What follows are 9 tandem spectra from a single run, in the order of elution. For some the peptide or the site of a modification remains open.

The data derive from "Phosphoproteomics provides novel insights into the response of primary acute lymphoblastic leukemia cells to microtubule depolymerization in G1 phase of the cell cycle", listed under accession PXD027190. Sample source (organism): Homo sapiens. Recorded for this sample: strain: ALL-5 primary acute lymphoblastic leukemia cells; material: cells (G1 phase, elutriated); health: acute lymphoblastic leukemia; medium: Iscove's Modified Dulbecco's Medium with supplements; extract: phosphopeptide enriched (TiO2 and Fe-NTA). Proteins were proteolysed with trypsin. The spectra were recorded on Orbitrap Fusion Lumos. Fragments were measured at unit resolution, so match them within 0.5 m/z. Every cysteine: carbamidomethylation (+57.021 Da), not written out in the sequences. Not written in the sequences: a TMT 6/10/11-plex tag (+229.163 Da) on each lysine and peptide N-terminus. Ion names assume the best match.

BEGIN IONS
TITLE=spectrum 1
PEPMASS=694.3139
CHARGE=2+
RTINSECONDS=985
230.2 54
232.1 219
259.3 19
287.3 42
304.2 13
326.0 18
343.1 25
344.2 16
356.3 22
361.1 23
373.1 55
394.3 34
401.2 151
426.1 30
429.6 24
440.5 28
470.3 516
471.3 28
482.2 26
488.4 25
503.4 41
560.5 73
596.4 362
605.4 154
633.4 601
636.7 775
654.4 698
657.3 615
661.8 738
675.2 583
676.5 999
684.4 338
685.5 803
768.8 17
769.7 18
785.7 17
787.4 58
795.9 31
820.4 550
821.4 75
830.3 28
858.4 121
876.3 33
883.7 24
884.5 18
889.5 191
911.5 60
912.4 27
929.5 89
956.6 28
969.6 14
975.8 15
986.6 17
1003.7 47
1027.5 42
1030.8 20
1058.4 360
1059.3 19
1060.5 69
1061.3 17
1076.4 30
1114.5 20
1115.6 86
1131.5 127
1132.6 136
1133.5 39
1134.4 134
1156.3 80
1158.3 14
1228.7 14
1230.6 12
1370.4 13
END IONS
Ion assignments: 232.1 [y2], 287.3 [b1], 343.1 [y3-H2O], 361.1 [y3], 373.1 [a2], 401.2 [b2], 470.3 [b3-H3PO4], 471.3 [b3-H3PO4 iso1], 503.4 [y5], 633.4 [b4-H3PO4], 657.3 [y7], 685.5 [precursor-H2O^2], 787.4 [b6-H3PO4], 820.4 [y8], 821.4 [y8 iso1], 858.4 [b7-H3PO4], 889.5 [y9-H3PO4], 929.5 [b8-H3PO4], 1027.5 [b8], 1058.4 [b9-H3PO4], 1059.3 [b9-H3PO4 iso1], 1115.6 [b10-H3PO4], 1156.3 [b9]
Best candidate: GNS[Phospho]YPGAAEGR
Estimated probability: 99%
Precursor mass error: +0.0 ppm

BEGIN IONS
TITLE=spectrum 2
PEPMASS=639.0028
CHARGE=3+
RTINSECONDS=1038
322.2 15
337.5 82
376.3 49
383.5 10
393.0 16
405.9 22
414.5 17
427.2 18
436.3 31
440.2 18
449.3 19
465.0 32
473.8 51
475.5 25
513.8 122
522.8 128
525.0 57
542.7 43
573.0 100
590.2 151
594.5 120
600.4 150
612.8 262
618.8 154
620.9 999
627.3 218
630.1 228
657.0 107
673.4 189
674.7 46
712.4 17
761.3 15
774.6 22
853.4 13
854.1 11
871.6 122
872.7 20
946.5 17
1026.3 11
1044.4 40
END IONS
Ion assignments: 337.5 [y4^2], 376.3 [y1], 436.3 [y6^2], 473.8 [b7-H3PO4^2], 475.5 [y2], 513.8 [b7-H2O^2], 573.0 [b9-H3PO4^2], 612.8 [b9-H2O^2], 620.9 [b10-H3PO4^2], 673.4 [y4], 774.6 [y5], 871.6 [y6], 872.7 [y6 iso1], 946.5 [b7-H3PO4], 1044.4 [b7]
Best candidate: RS[Phospho]STSSEPTPTVK
Estimated probability: 85%
Also possible: RSS[Phospho]TSSEPTPTVK (5%)
Localization is not certain.
Precursor mass error: +0.0 ppm

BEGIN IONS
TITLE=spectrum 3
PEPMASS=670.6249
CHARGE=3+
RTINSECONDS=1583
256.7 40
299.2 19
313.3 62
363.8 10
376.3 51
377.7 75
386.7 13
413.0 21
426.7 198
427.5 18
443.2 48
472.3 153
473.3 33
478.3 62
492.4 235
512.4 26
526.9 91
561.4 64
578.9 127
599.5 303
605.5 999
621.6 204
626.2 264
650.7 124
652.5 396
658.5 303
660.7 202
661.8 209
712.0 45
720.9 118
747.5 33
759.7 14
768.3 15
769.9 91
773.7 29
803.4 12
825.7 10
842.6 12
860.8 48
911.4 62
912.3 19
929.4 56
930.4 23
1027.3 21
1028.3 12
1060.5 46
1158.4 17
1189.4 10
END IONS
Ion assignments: 256.7 [b3-H3PO4^2], 313.3 [b4-H3PO4^2], 377.7 [b5-H3PO4^2], 426.7 [b5^2], 472.3 [y4], 473.3 [y4 iso1], 492.4 [b6^2], 512.4 [b3-H3PO4], 526.9 [b7-H3PO4^2], 658.5 [y6], 720.9 [b11-H3PO4^2], 769.9 [b11^2], 773.7 [y7], 929.4 [y9-H3PO4], 930.4 [y9-H3PO4 iso1], 1027.3 [y9], 1028.3 [y9 iso1], 1060.5 [y10-H3PO4]
Best candidate: RGS[Phospho]LEMS[Phospho]SDGEPLSR
Estimated probability: 90%
Also possible: RGS[Phospho]LEMSS[Phospho]DGEPLSR (10%)
Localization is not certain.
Precursor mass error: -0.0 ppm

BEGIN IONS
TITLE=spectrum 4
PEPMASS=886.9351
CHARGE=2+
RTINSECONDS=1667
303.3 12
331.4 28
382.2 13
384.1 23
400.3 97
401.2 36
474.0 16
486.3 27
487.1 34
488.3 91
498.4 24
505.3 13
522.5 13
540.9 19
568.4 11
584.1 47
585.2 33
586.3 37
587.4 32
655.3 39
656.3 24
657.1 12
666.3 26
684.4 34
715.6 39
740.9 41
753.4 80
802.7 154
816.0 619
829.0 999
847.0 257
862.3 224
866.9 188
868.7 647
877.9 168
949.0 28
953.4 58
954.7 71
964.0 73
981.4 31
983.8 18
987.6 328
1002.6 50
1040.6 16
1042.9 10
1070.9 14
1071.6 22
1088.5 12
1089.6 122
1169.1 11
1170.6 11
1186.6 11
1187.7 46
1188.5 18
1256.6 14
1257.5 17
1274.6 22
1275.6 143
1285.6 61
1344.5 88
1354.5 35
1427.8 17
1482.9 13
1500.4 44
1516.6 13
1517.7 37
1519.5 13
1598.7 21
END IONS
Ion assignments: 331.4 [b1], 384.1 [y3-NH3], 400.3 [b2-H3PO4], 487.1 [b3-H3PO4], 488.3 [y4], 498.4 [b2], 586.3 [b4-H3PO4], 666.3 [b4-H2O], 684.4 [b4], 715.6 [y6], 753.4 [b5-H2O], 802.7 [y7], 877.9 [precursor-H2O^2], 953.4 [b7-H2O], 1002.6 [y9], 1071.6 [y10-H2O], 1088.5 [b9-H3PO4], 1089.6 [y10], 1186.6 [b9], 1187.7 [b10-H3PO4], 1274.6 [b11-H3PO4], 1275.6 [y12], 1285.6 [b10], 1344.5 [y13-H3PO4], 1354.5 [b11-H2O], 1598.7 [b13]
Best candidate: TS[Phospho]SVSSISQVSPER
Estimated probability: 95%
Precursor mass error: +0.0 ppm

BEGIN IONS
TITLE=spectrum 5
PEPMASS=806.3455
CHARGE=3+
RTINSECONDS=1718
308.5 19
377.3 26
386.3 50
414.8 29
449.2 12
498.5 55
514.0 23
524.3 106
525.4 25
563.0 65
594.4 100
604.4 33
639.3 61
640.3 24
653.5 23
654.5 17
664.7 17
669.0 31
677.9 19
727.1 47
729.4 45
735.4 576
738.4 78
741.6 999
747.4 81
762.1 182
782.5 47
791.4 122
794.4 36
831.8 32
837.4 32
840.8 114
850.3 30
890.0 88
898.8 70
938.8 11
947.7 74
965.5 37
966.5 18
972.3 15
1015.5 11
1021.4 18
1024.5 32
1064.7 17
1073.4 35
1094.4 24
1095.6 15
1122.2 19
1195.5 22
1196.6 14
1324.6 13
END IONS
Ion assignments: 377.3 [y3], 386.3 [b5-H3PO4^2], 414.8 [b6-H3PO4^2], 498.5 [b7-H3PO4^2], 524.3 [y4], 525.4 [y4 iso1], 563.0 [b8-H3PO4^2], 639.3 [y5], 640.3 [y5 iso1], 727.1 [b10^2], 738.4 [y6], 741.6 [b11-H3PO4^2], 782.5 [b4], 837.4 [y7], 890.0 [b13^2], 898.8 [b14-H3PO4^2], 965.5 [y8], 966.5 [y8 iso1], 1073.4 [b17-H3PO4^2], 1094.4 [y9], 1095.6 [y9 iso1], 1195.5 [y10], 1196.6 [y10 iso1], 1324.6 [y11]
Best candidate: QTRS[Phospho]SGS[Phospho]ETEQVVDFSDR
Estimated probability: 45%
Also possible: QTRSS[Phospho]GS[Phospho]ETEQVVDFSDR (40%); QT[Phospho]RSSGS[Phospho]ETEQVVDFSDR (10%)
Localization is not certain.

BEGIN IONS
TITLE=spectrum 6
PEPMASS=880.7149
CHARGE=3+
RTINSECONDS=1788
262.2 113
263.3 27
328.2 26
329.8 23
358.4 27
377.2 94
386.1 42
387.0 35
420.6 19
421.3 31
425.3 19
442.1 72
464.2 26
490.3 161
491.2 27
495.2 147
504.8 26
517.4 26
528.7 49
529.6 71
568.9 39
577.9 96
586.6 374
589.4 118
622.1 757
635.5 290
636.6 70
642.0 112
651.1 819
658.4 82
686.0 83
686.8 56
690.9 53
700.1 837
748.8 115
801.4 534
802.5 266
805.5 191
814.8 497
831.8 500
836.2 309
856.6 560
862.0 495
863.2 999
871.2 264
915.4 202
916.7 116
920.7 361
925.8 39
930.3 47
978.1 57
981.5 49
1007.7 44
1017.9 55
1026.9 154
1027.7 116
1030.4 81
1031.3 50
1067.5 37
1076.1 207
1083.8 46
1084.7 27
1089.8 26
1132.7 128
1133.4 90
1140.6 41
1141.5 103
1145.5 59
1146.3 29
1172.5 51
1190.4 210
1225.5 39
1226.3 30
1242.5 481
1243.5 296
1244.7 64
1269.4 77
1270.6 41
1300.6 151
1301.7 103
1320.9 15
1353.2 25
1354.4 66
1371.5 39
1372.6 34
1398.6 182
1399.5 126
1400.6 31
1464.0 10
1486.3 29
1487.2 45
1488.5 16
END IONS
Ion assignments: 262.2 [y2], 329.8 [b3^2], 377.2 [y3], 464.2 [b6-H3PO4^2], 490.3 [y4], 491.2 [y4 iso1], 495.2 [b2], 528.7 [b7-H3PO4^2], 577.9 [b7^2], 586.6 [b8-H3PO4^2], 589.4 [y5], 622.1 [y11^2], 635.5 [b8^2], 651.1 [b9-H3PO4^2], 658.4 [b3], 700.1 [b9^2], 748.8 [b10^2], 801.4 [y7], 802.5 [y7 iso1], 814.8 [b12-H3PO4^2], 863.2 [b12^2], 915.4 [y8], 920.7 [b13^2], 1030.4 [y9], 1031.3 [y9 iso1], 1076.1 [b16^2], 1132.7 [b17^2], 1133.4 [y19-NH3^2 or y19-H2O^2], 1145.5 [y10], 1190.4 [b18^2], 1242.5 [y11], 1243.5 [y11 iso1], 1269.4 [b8], 1270.6 [b8 iso1], 1300.6 [b9-H3PO4], 1301.7 [b9-H3PO4 iso1], 1371.5 [y12], 1372.6 [y12 iso1], 1398.6 [b9], 1399.5 [b9 iso1]
Best candidate: QHYLS[Phospho]SEDEPDDNPDVLDSR
Estimated probability: 75%
Also possible: QHYLSS[Phospho]EDEPDDNPDVLDSR (20%)
Localization is not certain.

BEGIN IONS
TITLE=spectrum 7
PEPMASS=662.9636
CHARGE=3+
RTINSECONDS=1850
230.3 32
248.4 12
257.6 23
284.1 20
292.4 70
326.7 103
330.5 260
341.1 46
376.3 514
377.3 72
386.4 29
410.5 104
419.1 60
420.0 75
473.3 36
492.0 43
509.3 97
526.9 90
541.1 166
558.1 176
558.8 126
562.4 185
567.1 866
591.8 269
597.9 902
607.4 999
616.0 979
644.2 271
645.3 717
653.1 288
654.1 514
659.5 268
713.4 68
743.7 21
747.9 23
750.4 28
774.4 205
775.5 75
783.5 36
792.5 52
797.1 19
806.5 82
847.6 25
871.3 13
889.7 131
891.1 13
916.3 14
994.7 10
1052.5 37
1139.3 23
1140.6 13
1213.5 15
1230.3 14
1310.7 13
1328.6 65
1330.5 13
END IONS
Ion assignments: 292.4 [b3-H3PO4^2], 330.5 [y3^2], 341.1 [b3^2], 376.3 [y1], 377.3 [y1 iso1], 386.4 [b1], 419.1 [b5-H3PO4^2], 526.9 [y6^2], 541.1 [b6-H2O^2 or b6-NH3^2], 562.4 [y2], 607.4 [b7^2], 616.0 [b8-H3PO4^2], 654.1 [y8^2], 659.5 [y3], 713.4 [b9^2], 750.4 [b4-H3PO4], 774.4 [y4], 775.5 [y4 iso1], 792.5 [y10-H2O^2], 806.5 [b10^2], 889.7 [y5], 1052.5 [y6], 1213.5 [b7], 1328.6 [b8]
Best candidate: RQS[Phospho]S[Phospho]SYDDPWK
Estimated probability: 55%
Also possible: RQS[Phospho]SS[Phospho]YDDPWK (40%)
Localization is not certain.

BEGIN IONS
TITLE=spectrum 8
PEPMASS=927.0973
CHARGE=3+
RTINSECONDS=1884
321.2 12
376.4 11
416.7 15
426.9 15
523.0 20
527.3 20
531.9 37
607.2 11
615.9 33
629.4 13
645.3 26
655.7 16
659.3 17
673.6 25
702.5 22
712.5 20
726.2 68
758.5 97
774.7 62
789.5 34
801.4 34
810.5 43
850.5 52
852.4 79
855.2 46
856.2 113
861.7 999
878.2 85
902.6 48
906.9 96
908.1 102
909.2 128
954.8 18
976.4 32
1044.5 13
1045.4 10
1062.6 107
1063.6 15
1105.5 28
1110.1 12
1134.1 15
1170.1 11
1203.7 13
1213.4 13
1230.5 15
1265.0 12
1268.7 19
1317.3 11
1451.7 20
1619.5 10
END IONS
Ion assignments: 527.3 [y4], 531.9 [y9^2], 615.9 [y11^2], 726.2 [b11-H3PO4^2], 774.7 [b12-H3PO4^2], 810.5 [b13-H3PO4^2], 850.5 [b13-H2O^2], 852.4 [y7], 902.6 [y15^2], 908.1 [b14^2], 976.4 [b7], 1062.6 [y9], 1063.6 [y9 iso1], 1105.5 [b8], 1451.7 [b11-H3PO4]
Best candidate: STLQDSDEYS[Phospho]NPAPLPLDQHSR
Estimated probability: 99%
Precursor mass error: -0.0 ppm

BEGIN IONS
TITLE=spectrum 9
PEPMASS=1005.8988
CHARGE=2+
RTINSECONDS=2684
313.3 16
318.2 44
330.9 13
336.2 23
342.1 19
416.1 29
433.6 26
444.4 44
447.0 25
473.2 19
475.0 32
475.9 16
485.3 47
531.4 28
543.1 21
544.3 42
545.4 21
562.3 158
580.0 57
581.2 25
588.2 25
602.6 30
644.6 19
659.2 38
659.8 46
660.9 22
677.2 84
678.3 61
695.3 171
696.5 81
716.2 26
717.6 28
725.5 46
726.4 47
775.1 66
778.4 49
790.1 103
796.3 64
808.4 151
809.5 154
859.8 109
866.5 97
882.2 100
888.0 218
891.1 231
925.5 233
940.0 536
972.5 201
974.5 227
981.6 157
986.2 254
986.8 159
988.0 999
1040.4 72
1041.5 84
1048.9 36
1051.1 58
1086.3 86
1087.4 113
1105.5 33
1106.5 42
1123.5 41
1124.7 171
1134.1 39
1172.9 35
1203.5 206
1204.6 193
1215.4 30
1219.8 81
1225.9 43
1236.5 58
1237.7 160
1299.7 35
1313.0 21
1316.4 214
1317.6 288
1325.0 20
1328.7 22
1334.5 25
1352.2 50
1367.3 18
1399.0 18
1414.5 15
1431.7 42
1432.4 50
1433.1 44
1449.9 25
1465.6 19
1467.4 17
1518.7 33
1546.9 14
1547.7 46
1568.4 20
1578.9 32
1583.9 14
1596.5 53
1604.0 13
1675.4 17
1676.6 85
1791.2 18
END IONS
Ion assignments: 318.2 [y3-H2O], 336.2 [y3], 444.4 [b2], 562.3 [y5-H2O], 677.2 [y6-H2O], 695.3 [y6], 725.5 [b4], 778.4 [b5-H2O], 796.3 [b5], 808.4 [y7], 925.5 [b6], 1040.4 [b7], 1086.3 [y9], 1105.5 [b8-H3PO4], 1203.5 [b8], 1204.6 [b8 iso1], 1215.4 [y10], 1299.7 [b9-NH3], 1316.4 [b9], 1431.7 [b10], 1518.7 [a11]
Best candidate: TLS[Phospho]NAEDYLDDEDSD
Estimated probability: 95%
Also possible: T[Phospho]LSNAEDYLDDEDSD (5%)
Localization is not certain.
Precursor mass error: +0.0 ppm